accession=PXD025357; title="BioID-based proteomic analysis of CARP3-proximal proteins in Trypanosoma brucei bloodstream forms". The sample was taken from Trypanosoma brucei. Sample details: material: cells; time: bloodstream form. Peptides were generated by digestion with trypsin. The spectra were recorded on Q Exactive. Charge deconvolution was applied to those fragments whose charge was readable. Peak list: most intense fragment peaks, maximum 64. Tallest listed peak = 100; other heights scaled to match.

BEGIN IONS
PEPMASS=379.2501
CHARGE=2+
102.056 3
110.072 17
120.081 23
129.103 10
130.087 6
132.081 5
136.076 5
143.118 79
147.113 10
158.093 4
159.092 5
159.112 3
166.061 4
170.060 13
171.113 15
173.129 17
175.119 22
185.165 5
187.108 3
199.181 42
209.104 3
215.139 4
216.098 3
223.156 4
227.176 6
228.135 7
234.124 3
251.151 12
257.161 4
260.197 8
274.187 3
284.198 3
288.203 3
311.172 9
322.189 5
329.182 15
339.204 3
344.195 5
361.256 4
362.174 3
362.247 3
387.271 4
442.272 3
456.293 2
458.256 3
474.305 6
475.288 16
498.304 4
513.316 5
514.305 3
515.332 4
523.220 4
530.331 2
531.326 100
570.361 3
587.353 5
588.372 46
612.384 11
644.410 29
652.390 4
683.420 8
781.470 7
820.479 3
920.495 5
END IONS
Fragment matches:
- 158.093: y1-NH3
- 175.119: y1
- 199.181: a2
- 227.176: b2
- 257.161: y2-NH3
- 274.187: y2
- 284.198: b3
- 344.195: y3-NH3
- 456.293: y4-H2O
- 474.305: y4
- 513.316: y5-H2O
- 531.326: y5
- 644.410: y6
ID: IIGISVR
Match confidence: high, 98%
Could also be: none
Mods: none
Error: -0.2 ppm
Backbone bonds with an ion: 5 of 6
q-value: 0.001
Protein match: Uncharacterized protein (Tb07.29K4.720, Q57VR1)
Species: Trypanosoma brucei
Observed mass: 756.486 Da